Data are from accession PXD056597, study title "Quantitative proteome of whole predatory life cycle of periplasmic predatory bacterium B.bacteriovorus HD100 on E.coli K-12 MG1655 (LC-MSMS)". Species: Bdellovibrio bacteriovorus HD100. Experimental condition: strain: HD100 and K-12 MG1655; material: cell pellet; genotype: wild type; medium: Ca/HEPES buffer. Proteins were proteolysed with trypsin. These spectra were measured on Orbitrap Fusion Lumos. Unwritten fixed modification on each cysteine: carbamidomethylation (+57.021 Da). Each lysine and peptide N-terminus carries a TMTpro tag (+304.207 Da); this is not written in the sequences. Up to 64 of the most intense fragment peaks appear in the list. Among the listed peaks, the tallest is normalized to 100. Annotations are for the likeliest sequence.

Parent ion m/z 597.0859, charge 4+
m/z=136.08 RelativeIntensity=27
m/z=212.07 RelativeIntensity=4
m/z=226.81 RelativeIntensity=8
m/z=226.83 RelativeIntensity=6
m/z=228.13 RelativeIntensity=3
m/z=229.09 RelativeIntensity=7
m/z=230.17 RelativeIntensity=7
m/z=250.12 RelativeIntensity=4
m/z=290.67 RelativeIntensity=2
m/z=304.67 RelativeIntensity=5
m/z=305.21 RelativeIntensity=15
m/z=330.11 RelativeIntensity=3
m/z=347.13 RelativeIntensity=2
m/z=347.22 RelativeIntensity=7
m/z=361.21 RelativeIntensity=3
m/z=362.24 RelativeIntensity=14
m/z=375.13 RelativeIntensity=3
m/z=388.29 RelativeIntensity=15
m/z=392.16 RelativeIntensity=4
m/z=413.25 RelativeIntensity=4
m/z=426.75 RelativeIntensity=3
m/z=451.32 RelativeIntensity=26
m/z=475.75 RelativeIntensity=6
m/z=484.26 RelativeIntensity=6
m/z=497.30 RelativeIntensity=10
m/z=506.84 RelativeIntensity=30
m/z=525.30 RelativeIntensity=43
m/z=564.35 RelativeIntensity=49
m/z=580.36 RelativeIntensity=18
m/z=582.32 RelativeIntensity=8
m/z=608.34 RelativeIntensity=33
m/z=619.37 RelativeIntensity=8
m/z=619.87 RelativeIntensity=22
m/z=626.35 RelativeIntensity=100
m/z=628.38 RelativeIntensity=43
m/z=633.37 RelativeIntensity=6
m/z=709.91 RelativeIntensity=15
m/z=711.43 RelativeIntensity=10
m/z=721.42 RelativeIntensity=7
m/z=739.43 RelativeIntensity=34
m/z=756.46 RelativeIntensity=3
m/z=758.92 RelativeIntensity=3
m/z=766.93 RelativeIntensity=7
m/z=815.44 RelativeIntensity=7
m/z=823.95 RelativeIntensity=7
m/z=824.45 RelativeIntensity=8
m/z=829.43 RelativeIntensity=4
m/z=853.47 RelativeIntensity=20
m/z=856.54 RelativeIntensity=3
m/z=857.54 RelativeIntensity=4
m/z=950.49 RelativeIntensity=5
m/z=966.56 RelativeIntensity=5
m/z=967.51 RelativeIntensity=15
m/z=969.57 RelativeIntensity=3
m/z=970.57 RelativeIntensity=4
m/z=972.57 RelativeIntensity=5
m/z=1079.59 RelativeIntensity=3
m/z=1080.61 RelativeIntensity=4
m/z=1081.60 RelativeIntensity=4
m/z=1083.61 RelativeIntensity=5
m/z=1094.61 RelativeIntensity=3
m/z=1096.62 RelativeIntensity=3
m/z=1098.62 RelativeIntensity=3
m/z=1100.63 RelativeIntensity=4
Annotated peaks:
* 451.32 = y1 +K
* 580.36 = y2 +E
* 506.84 = y3^2 +K
* 564.35 = y4^2 +D
* 628.38 = y5^2 +Q
* 709.91 = y6^2 +Y
* 766.93 = y7^2 +N
* 823.95 = y8^2 +N
* 362.24 = b1 +G
* 525.30 = b2 +Y
* 626.35 = b3 +T
* 739.43 = b4 +I
* 853.47 = b5 +N
* 967.51 = b6 +N
* 619.37 = y5-H2O^2
* 619.87 = y5-NH3^2
* 815.44 = y8-NH3^2
* 608.34 = b3-H2O
* 721.42 = b4-H2O
* 950.49 = b6-NH3
* 497.30 = a2
* 711.43 = a4
* 228.13 = int IN
* 229.09 = int NN
* 392.16 = int NNY
* 136.08 = immonium Y
* 305.21 = whole tag
* 824.45 = y8^2 isotope
What it could be:
1) GYTINNYQDKEK, 0.99
PTMs: only the fixed ones
Explained intensity: 78%
Bond coverage: 11 of 11
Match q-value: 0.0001
From protein: Membrane protein insertase YidC (yidC, Q6MGL3)
Location: 106-117
Species: Bdellovibrio bacteriovorus
Precursor neutral mass: 2384.314 Da
Order not fixed by the main ion series: none